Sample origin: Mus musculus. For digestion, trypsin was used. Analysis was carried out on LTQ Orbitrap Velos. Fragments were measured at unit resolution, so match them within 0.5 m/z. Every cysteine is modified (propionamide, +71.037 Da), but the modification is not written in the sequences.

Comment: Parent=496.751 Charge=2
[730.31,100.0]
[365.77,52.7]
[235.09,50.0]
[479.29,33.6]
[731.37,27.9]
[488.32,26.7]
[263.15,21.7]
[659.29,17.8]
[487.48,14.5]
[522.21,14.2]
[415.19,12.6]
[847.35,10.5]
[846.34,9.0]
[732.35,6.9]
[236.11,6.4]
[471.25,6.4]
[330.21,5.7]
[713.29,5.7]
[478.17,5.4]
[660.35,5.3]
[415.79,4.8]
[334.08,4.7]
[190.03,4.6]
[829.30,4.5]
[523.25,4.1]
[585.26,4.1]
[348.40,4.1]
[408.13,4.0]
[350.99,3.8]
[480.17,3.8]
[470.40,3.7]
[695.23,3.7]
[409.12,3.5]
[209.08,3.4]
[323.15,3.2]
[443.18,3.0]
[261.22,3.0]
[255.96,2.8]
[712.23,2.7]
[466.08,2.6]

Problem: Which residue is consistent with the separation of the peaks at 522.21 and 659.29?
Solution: The residue mass of histidine (H) is 137.06, which matches the gap of 137.08.

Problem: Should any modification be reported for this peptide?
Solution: No, nothing to report.

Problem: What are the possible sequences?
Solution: YVAHNFNK 99%

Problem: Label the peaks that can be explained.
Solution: 235.09 = a2; 261.22 = y2; 263.15 = b2; 330.21 = y5^2+; 334.08 = b3; 365.77 = y6^2+; 408.13 = y3; 415.19 = y7^2+; 443.18 = a4; 471.25 = b4; 487.48 = prec-H2O^2+; 522.21 = y4; 523.25 = y4 13C; 585.26 = b5; 659.29 = y5; 660.35 = y5 13C; 713.29 = y6-NH3; 730.31 = y6; 731.37 = y6 13C; 846.34 = b7